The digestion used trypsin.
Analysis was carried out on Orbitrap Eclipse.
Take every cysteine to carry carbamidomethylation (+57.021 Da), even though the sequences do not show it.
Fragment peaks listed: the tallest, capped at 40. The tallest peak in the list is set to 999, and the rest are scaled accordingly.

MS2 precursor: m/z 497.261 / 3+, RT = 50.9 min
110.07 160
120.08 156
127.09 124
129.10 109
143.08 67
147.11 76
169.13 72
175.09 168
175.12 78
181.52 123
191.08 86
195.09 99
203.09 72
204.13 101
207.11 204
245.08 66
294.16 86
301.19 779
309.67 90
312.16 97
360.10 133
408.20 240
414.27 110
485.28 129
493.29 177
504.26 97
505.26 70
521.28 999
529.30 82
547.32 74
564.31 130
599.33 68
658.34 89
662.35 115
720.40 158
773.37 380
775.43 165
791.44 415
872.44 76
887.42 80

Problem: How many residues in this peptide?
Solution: The peptide is 14 residues long.

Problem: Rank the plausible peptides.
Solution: GHVNLPVDEDLPGK - 0.99

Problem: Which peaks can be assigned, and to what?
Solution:
immonium H: 110.07
y(1)-H2O: 129.10
y(1): 147.11
b(2): 195.09
y(2): 204.13
int. DE: 245.08
b(3): 294.16
y(3): 301.19
b(6)^2: 309.67
int. PVD: 312.16
int. DED: 360.10
b(4): 408.20
y(4): 414.27
a(5): 493.29
b(5)-NH3: 504.26
b(5): 521.28
y(5): 529.30
y(6): 658.34
y(7): 773.37
y(8): 872.44